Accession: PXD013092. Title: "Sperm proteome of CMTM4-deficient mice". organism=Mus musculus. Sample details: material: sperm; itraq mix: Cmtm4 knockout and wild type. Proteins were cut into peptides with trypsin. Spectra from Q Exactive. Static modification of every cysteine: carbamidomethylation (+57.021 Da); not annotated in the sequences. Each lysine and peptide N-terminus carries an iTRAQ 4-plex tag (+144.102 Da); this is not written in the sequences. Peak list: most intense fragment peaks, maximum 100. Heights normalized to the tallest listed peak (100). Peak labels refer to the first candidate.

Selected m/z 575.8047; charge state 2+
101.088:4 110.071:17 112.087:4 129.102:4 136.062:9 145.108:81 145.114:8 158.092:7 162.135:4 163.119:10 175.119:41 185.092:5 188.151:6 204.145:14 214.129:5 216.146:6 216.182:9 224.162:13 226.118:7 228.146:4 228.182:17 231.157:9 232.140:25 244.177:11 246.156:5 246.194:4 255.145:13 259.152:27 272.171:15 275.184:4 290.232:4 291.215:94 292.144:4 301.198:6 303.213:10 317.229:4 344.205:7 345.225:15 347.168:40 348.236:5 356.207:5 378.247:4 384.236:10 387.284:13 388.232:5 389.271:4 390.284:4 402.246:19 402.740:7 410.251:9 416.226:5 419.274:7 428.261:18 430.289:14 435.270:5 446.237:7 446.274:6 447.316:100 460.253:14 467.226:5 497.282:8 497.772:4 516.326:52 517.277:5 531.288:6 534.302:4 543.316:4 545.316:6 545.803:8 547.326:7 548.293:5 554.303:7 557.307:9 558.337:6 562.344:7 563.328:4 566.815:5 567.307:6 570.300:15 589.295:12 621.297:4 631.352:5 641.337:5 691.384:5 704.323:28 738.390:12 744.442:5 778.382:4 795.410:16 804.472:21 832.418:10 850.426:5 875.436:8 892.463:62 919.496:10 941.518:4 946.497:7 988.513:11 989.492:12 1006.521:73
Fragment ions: y1 +R at 175.119, y2 +P at 272.171, y4 +PQ at 497.282, y5 +G at 554.303, y6 +S at 641.337, y7 +P at 738.390, y8 +G at 795.410, y9 +P at 892.463, b1 +N at 259.152, b2 +P at 356.207, y1-NH3 at 158.092, y2-NH3 at 255.145, y8-NH3 at 778.382, y9-NH3 at 875.436, a1 at 231.157, immonium R-NH3 at 112.087, tag ion at 145.108
Interpretation: NPGPSGPQPR, 99%
Modifications: only the fixed ones
Elemental formula: C46[13C]3H79N16[15N]O15
Calculated mass: 1149.6013 Da
Precursor mass error: -5.6 ppm
Bond coverage: 8 of 9
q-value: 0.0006
Protein match: Syntaxin-12 (Stx12, Q9ER00)
Position in protein: 11-20
Precursor neutral mass: 1149.595 Da